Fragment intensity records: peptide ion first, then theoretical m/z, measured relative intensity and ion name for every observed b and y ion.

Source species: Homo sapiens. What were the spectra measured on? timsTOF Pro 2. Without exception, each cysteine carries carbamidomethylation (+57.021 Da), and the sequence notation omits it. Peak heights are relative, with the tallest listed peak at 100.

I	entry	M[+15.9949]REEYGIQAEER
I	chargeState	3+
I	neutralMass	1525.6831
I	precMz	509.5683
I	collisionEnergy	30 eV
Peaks
304.162,36 [y2]|391.661,24 [b6²⁺]
433.186,40 [b3]|433.204,25 [y3]
504.241,80 [y4]|562.229,41 [b4]
632.300,100 [y5]|725.292,12 [b5]
745.384,25 [y6]|782.314,97 [b6]
802.405,38 [y7]|895.398,54 [b7]
1023.456,21 [b8]
END

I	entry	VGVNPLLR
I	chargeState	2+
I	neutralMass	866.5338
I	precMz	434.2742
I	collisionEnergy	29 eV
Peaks
288.203,21 [y2]|370.208,18 [b4]
401.287,12 [y3]|467.261,18 [b5]
498.340,100 [y4]|580.345,22 [b6]
612.383,82 [y5]|711.451,41 [y6]
768.473,86 [y7]
END

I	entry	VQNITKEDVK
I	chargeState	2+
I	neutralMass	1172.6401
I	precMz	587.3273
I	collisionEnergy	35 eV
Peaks
228.134,72 [b2]|342.177,45 [b3]
455.261,95 [b4]|490.251,30 [y4]
556.309,41 [b5]|618.346,45 [y5]
719.393,100 [y6]|813.446,67 [b7]
832.477,46 [y7]|928.473,17 [b8]
946.520,38 [y8]|1027.542,35 [b9]
1074.579,68 [y9]
END

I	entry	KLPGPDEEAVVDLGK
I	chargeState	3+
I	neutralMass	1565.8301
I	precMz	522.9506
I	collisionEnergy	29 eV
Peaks
204.134,42 [y2]|242.186,43 [b2]
315.695,70 [y6²⁺]|317.218,30 [y3]
339.239,22 [b3]|396.261,37 [b4]
432.245,37 [y4]|433.716,65 [b8²⁺]
469.235,42 [b9²⁺]|531.314,85 [y5]
586.296,78 [y11²⁺]|608.340,30 [b6]
630.382,82 [y6]|663.333,76 [y13²⁺]
682.359,36 [b13²⁺]|701.419,57 [y7]
719.875,36 [y14²⁺]|737.383,79 [b7]
830.462,32 [y8]|866.425,100 [b8]
937.463,78 [b9]|959.504,23 [y9]
1036.531,36 [b10]|1074.531,38 [y10]
1228.606,20 [y12]
END

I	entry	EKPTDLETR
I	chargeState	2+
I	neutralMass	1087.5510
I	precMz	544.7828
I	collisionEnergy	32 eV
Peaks
405.209,33 [y3]|518.293,96 [y4]
633.320,13 [y5]|684.356,100 [b6]
734.368,67 [y6]|813.399,87 [b7]
831.421,91 [y7]|959.516,27 [y8]
END

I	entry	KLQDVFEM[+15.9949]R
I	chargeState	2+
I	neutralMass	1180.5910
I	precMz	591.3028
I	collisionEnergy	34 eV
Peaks
370.245,68 [b3]|485.272,100 [b4]
584.340,9 [b5]|598.265,60 [y4]
697.334,88 [y5]|731.409,76 [b6]
812.361,60 [y6]|860.451,92 [b7]
940.419,62 [y7]|1053.503,26 [y8]
END

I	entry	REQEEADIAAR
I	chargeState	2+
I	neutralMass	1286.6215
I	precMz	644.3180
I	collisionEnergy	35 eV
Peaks
672.295,87 [b5]|745.384,97 [y7]
858.359,70 [b7]|971.443,87 [b8]
1002.485,64 [y9]|1113.517,100 [b10]
END

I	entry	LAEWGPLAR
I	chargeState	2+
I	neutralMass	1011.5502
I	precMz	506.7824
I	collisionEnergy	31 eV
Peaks
314.171,20 [b3]|359.240,24 [y3]
456.293,60 [y4]|500.250,35 [b4]
513.314,67 [y5]|557.272,25 [b5]
699.394,100 [y6]|767.409,23 [b7]
828.436,47 [y7]|899.473,59 [y8]
END

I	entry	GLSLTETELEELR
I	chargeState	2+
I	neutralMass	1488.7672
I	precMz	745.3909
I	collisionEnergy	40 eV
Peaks
659.372,88 [y5]|788.415,86 [y6]
831.409,49 [b8]|889.463,72 [y7]
1018.505,72 [y8]|1119.553,100 [y9]
1232.637,41 [y10]|1319.669,81 [y11]
END

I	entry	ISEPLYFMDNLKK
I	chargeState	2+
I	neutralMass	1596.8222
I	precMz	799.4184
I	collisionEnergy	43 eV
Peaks
275.208,51 [y2]|330.166,44 [b3]
502.335,52 [y4]|540.303,94 [b5]
617.362,100 [y5]|703.366,40 [b6]
748.402,56 [y6]|895.471,31 [y7]
1058.534,98 [y8]|1171.618,88 [y9]
1210.545,42 [b10]|1268.671,18 [y10]
1397.713,31 [y11]|1484.745,57 [y12]
END

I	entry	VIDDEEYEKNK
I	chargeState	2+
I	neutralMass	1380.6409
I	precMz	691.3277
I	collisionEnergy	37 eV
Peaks
261.156,100 [y2]|328.187,51 [b3]
518.293,63 [y4]|572.256,70 [b5]
681.357,15 [y5]|810.399,39 [y6]
864.362,47 [b7]|939.442,17 [y7]
993.405,41 [b8]|1054.469,39 [y8]
1169.496,67 [y9]|1282.580,57 [y10]
END

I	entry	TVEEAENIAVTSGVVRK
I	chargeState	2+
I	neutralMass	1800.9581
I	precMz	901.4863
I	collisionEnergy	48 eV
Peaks
330.166,28 [b3]|402.282,74 [y3]
459.209,70 [b4]|530.246,83 [b5]
558.372,93 [y5]|645.404,52 [y6]
659.288,86 [b6]|746.452,78 [y7]
773.331,68 [b7]|845.520,75 [y8]
886.415,89 [b8]|916.557,100 [y9]
957.452,97 [b9]|1029.641,59 [y10]
1056.521,84 [b10]|1143.684,54 [y11]
1157.568,31 [b11]|1272.727,31 [y12]
1343.764,10 [y13]|1472.807,69 [y14]
1601.849,71 [y15]
END

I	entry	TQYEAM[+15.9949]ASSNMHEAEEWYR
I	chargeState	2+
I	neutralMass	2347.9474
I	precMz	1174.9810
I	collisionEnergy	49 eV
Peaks
393.177,27 [b3]|524.262,100 [y3]
653.304,47 [y4]|811.329,58 [b7]
982.427,62 [y7]|1451.601,56 [y11]
END